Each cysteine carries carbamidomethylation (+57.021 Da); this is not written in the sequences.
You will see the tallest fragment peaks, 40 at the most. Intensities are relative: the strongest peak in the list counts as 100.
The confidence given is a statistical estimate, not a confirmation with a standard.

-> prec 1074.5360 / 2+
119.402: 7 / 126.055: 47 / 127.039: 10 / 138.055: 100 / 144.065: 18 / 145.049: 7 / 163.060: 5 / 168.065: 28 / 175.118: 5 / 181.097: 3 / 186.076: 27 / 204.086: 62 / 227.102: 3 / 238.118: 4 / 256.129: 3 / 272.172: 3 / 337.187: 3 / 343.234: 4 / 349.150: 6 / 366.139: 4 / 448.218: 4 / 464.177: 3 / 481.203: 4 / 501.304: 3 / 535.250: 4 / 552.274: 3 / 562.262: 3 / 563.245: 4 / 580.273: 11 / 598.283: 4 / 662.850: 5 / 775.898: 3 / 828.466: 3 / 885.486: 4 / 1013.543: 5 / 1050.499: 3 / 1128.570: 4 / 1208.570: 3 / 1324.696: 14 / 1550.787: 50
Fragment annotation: y3+ (343.234), y5+ (501.304), y8+ (828.466), y9+ (885.486), y10+ (1013.543), y11+ (1128.570), y13+ (1324.696), y13++ (662.850), y15+ (1550.787), y15++ (775.898), b6+ (598.283), b5-H2O+ (481.203), b6-H2O+ (580.273), internal GPT-H2O (238.118), internal GPT (256.129)
Peptide call: DQGPTVPEPVDQGPMVSAPVK
Match probability: 0.90
Calculated monoisotopic mass: 2147.0569 Da; Precursor mass error: +0.3 ppm; Matched intensity: 25%; Protein match: Microtubule associated protein 6 (MAP6, E1B919); Position in protein: 806-826; Measured neutral mass: 2147.057 Da

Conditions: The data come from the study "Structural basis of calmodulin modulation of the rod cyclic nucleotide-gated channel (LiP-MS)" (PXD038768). Species sampled: Bos taurus. Sample conditions: material: rod outer segment membranes. Peptides were generated by digestion with trypsin. For these measurements the instrument was Orbitrap Exploris 480 and fragmentation was done by HCD.